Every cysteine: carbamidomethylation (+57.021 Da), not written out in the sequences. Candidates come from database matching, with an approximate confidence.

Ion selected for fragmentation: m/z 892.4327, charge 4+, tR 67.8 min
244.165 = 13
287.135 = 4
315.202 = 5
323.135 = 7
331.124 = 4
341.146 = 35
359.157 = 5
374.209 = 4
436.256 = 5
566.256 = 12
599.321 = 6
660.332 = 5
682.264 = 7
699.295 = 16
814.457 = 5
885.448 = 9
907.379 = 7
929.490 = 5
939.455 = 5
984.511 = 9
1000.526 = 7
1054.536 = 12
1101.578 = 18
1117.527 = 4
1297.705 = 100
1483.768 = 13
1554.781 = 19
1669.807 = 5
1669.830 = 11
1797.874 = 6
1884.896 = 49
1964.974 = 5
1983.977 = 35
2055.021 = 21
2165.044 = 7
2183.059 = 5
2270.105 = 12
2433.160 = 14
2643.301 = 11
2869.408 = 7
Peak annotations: 244.165 = y2; 315.202 = y3; 814.457 = y7; 929.490 = y8; 1000.526 = y9; 1101.578 = y10; 1297.705 = y12; 1483.768 = y14; 1554.781 = y15; 1669.830 = y16; 1797.874 = y17; 1884.896 = y18; 1983.977 = y19; 2055.021 = y20; 2183.059 = y21; 2270.105 = y22; 2433.160 = y23; 2643.301 = y25; 359.157 = b3; 699.295 = b6; 2165.044 = y21-18; 341.146 = b3-18; 682.264 = b6-17; 907.379 = b9-17; 1117.527 = b11-17; 287.135 = internal SQA; 331.124 = internal SQD; 374.209 = internal PLY; 436.256 = internal PGAPL; 566.256 = internal PNEPGA; 660.332 = internal PLYSQA
Plausible peptides:
- [Acetyl]-TTNPNEPGAPLYSQAVSQDAGEPVTADEIEKAPK (confidence 0.99)
Mods: acetylation on the N-terminus | Molecular formula: C153H240N40O58 | Calculated mass: 3565.7060 Da | Mass error: -1.2 ppm | Intensity explained: 88% | From protein: Uncharacterized protein (SMACR_01450, A0A8S8ZVA0) | Residues: 2-35 | Taxon: Sordaria macrospora | Residues the ladder does not order: T1-N3, P4-E6, P7-A9, P10-L11, G21-E22, P23-V24, E28-K31, P33-K34

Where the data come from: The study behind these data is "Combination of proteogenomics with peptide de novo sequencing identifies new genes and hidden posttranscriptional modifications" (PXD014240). Derived from Sordaria macrospora. Recorded for this sample: strain: R19027 (wild type); genotype: wild type; genome: PRJNA391581; material: mycelium; time: 7 days; medium: BMM liquid medium; method: trypsin digestion, pH 8. Proteins were subjected to digestion with trypsin.